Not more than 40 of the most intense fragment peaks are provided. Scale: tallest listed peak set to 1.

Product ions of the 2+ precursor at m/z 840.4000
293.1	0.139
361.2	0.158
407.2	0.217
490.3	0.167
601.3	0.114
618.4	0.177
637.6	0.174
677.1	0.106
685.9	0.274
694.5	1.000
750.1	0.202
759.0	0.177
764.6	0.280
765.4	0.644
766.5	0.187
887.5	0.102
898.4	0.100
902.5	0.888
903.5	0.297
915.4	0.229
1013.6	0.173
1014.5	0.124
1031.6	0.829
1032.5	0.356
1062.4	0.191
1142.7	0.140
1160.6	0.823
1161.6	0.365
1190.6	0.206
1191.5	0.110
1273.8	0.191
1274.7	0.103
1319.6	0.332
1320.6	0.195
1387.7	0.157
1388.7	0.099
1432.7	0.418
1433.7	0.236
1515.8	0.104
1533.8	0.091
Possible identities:
1. YENLEEHFQEITK: secure, 99%
Mods: none | Theoretical neutral mass: 1678.7839 Da | Share of listed intensity explained: 93% | Cleavages seen: 12 of 12 | Source protein: Transcription termination/antitermination protein NusG (nusG, Q5ZZQ0) | Protein positions: 29-41 | Taxon: Mesomycoplasma hyopneumoniae | Order taken from the database: none
Fragment annotation: 694.5 y11(2+), 902.5 y7, 1031.6 y8, 1160.6 y9, 765.4 y6, 1432.7 b11, 1161.6 y9+i, 1032.5 y8+i, 1319.6 b10, 903.5 y7+i, 1433.7 b11+i, 915.4 b7, 407.2 b3, 1190.6 b9, 750.1 y12-H2O(2+), 1320.6 b10+i, 1273.8 y10, 1062.4 b8, 766.5 y6+i, 618.4 y5, 759.0 y12(2+), 637.6 y10(2+), 1013.6 y8-H2O, 490.3 y4, 361.2 y3, 1387.7 y11, 1142.7 y9-H2O, 293.1 b2, 601.3 y5-NH3, 1191.5 b9+i, 1515.8 b12-H2O, 1274.7 y10+i, 887.5 a7, 898.4 b7-NH3, 1388.7 y11+i, 1533.8 b12

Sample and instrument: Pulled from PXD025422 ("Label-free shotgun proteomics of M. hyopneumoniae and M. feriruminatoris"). Species listed for the study: Mesomycoplasma hyopneumoniae 232 and Mycoplasma feriruminatoris. The sample: strain: 232; material: cells; medium: Hayflick medium without glucose with 0.5% sodium pyruvate; time: 48 h growth. Cleaved with trypsin. MS/MS on LTQ Orbitrap Velos, fragmentation by CID. The fragment scans are low resolution (about ±0.5 m/z).